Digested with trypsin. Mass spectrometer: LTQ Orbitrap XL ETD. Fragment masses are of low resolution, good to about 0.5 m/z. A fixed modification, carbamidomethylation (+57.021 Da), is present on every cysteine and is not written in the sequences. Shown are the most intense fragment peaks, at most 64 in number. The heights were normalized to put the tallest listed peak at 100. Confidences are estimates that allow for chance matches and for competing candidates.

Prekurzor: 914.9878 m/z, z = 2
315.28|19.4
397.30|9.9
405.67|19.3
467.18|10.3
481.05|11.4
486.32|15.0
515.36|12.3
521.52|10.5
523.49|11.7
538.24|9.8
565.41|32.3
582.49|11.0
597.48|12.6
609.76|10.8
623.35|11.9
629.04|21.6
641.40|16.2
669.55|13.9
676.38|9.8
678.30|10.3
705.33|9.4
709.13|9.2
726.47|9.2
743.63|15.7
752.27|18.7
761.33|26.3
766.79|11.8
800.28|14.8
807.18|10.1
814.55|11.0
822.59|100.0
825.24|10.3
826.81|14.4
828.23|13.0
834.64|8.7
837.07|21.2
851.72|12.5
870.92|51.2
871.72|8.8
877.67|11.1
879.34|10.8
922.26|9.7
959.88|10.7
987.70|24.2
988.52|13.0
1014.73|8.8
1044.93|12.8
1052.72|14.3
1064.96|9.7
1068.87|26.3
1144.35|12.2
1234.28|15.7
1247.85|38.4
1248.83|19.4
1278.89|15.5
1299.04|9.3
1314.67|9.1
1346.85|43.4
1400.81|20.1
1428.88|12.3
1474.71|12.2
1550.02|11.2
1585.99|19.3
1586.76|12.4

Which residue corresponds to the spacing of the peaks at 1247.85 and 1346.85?
A difference of 99.00 is observed; it matches valine (V), residue mass 99.07.

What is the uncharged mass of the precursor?
1827.961 Da. Working: subtract the proton mass 1.00728 from the m/z, then multiply by 2.

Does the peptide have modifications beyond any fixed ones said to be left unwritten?
No modifications to list.

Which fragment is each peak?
{"315.28": "y3", "515.36": "y5", "743.63": "y7", "987.70": "y9", "1247.85": "y11", "1346.85": "y12", "822.59": "y15++", "582.49": "b6", "1585.99": "b15", "565.41": "b6-NH3", "988.52": "y9 isotope", "1248.83": "y11 isotope"}

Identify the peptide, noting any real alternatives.
NAPSIVFIDEIDSIAPK
Conf.: 0.99

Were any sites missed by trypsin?
None were missed.

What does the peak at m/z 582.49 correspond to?
Ion: b6. m/z: 582.49. Corresponds to the first 6 residues (NAPSIV), charge 1+.

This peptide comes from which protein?
Cell division cycle protein (TCDM_03233, V5B4G8), residues 348 to 364.

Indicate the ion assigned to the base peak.
At m/z 822.59 the ion is y15++, which denotes the last 15 residues (PSIVFIDEIDSIAPK), charge 2+.